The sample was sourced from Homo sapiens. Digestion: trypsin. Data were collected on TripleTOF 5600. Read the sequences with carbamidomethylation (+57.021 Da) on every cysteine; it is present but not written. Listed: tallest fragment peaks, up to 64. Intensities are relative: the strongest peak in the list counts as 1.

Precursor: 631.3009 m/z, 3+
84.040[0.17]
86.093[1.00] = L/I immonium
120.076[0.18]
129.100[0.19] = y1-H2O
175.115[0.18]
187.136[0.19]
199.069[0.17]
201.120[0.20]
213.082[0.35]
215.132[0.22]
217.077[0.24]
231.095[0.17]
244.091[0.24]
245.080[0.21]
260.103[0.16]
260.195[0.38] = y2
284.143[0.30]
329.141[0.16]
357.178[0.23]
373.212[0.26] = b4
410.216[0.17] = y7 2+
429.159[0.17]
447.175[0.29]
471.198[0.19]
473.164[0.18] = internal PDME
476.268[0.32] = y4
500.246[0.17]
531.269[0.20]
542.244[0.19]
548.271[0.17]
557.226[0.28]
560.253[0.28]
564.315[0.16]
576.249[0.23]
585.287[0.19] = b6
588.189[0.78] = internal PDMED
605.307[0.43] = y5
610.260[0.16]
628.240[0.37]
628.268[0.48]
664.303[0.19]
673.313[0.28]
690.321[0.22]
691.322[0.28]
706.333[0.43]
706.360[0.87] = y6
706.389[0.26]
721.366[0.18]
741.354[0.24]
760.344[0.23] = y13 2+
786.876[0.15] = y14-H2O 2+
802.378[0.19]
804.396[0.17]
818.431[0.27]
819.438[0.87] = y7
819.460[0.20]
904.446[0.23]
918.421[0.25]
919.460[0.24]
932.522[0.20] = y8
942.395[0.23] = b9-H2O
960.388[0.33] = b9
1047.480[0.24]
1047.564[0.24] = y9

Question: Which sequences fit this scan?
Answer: ITSAPDMEDILTESEIK
How sure: 99%

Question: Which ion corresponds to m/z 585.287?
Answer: Ion b6 is the peak at m/z 585.287: the first 6 residues (ITSAPD), charge 1+.

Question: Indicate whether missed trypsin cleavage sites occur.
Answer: There are none.

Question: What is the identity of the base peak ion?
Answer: m/z 86.093 is assigned as L/I immonium, that is, the immonium ion of leucine or isoleucine.